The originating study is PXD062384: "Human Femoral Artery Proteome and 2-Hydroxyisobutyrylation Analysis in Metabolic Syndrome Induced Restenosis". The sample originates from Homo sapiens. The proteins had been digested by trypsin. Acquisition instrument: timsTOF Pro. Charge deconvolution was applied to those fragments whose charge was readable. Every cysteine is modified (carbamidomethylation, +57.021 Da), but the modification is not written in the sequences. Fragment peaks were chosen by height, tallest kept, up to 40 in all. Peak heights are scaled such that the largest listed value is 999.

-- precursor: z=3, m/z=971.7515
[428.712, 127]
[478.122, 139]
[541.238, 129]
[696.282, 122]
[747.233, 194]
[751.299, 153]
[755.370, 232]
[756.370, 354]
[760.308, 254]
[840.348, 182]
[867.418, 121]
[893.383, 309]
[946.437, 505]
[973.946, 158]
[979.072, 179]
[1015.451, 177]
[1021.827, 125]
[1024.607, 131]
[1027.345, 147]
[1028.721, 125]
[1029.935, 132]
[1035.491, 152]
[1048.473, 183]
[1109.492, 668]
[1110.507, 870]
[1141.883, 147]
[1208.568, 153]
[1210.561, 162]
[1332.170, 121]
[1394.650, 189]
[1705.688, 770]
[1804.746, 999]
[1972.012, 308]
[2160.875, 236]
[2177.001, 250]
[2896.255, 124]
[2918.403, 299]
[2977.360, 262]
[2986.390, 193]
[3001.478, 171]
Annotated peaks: y(7)+ 946.437, y(8)+ +Y 1109.492, y(9)+ +V 1208.568, y(10)+ +W 1394.650, b(5)+ 541.238, b(7)+ +TL 755.370, b(8)++ +T 428.712, b(14)++ 760.308, b(15)+ +W 1705.688, b(16)+ +V 1804.746, b(14)-H2O++ 751.299, internal-CN[Deamidated]SD 478.122
Interpretation: SHSTQTLTCN[Deamidated]SDGEWVYN[Deamidated]TFCIYK
Match confidence: 85%
Mods: deamidation on N10 and deamidation on N18 | Molecular formula: C126H181N31O45S2 | Theoretical neutral mass: 2912.2269 Da | Error: +2.0 ppm | Protein match: C4b-binding protein alpha chain (C4BPA, P04003) | Measured neutral mass: 2912.233 Da | Order taken from the database: S1-Q5, T6-L7, C9-E14, N18-K24